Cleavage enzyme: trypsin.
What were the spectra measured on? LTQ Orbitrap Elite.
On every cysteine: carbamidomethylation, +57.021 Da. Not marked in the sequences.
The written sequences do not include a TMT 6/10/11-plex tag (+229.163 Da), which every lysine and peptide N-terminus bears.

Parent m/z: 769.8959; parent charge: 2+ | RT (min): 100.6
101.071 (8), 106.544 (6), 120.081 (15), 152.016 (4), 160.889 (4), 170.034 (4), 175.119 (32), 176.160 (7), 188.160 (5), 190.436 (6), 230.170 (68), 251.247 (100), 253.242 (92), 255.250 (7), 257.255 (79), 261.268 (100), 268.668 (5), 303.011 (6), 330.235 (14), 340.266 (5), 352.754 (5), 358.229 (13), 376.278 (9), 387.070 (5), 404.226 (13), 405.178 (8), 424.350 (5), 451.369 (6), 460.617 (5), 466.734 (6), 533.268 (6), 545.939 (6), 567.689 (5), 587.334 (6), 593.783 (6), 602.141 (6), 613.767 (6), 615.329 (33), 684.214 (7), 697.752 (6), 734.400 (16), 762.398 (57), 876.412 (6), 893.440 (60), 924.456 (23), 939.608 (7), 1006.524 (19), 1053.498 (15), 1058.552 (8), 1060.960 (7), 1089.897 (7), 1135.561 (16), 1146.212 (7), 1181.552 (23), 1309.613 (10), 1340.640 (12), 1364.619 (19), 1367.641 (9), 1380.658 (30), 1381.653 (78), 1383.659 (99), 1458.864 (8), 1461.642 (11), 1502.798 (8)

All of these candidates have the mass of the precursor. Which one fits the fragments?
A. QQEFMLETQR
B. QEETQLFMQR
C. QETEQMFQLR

Candidate A, QQEFMLETQR.

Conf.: firm
Peak labels:
230.170 tag ion
893.440 b5
762.398 b4
615.329 b3
175.119 y1
1181.552 y9
924.456 y7
1006.524 b6
1135.561 b7
734.400 a4
1053.498 y8
120.081 imm(F)
330.235 a1
404.226 y3
358.229 b1
405.178 int QEF
101.071 imm(Q)
876.412 b5-17
587.334 a3
533.268 y4